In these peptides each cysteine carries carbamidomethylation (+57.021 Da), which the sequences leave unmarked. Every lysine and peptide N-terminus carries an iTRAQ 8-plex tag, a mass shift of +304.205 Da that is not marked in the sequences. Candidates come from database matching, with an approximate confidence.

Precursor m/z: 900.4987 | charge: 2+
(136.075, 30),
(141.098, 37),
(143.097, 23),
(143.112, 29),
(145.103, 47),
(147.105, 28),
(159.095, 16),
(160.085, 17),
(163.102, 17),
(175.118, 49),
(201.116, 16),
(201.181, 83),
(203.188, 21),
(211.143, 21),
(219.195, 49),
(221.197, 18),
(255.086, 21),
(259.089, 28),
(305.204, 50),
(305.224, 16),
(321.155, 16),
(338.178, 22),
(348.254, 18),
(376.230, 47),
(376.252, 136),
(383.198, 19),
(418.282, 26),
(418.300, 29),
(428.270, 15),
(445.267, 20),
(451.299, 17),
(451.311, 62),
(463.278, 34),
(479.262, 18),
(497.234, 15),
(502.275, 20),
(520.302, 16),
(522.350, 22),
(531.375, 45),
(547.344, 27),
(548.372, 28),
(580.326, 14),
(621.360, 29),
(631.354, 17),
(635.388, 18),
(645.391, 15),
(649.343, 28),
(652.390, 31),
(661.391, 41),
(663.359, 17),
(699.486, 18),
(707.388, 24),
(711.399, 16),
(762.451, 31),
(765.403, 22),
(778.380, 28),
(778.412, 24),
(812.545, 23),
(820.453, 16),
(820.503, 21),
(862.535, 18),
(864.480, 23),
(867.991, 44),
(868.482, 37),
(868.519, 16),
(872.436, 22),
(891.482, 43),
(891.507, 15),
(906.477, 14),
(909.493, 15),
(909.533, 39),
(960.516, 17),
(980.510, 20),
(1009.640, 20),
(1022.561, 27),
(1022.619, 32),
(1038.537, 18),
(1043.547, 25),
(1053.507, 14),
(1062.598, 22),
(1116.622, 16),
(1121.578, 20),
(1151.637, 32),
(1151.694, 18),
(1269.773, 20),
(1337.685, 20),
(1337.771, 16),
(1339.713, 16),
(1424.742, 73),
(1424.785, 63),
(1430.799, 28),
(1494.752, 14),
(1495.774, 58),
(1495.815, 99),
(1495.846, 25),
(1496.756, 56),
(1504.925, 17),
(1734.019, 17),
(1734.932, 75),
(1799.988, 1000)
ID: ASWEIFTPLLYR
Confidence: firm
Alternatives: none found
Calculated mass: 1798.9925 Da
Mass error: -5.3 ppm
Backbone bonds with an ion: 9 of 11
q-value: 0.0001
Measured neutral mass: 1798.983 Da
Order not shown by the fragments: P8-L10
Marked peaks: immonium Y 136.075; y1 175.118; y2-NH3 321.155; y2 338.178; a1 348.254; b1 376.252; b2-H2O 445.267; b2 463.278; a3 621.360; b3-H2O 631.354; y5 661.391; y6 762.451; b4 778.412; b5 891.482; p-H2O++ 891.507; y7 909.533; y8 1022.619; b6 1038.537; b7-H2O 1121.578; y9 1151.637; y11 1424.742; p 1799.988

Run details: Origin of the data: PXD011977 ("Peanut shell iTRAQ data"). Sample species: Arachis hypogaea. The sample: run type: fraction series; material: shell; extract: high-pH reversed-phase peptide fraction; itraq channels: mixed treatment conditions. The protein sample was treated with trypsin for digestion. The measurements were made on TripleTOF 5600.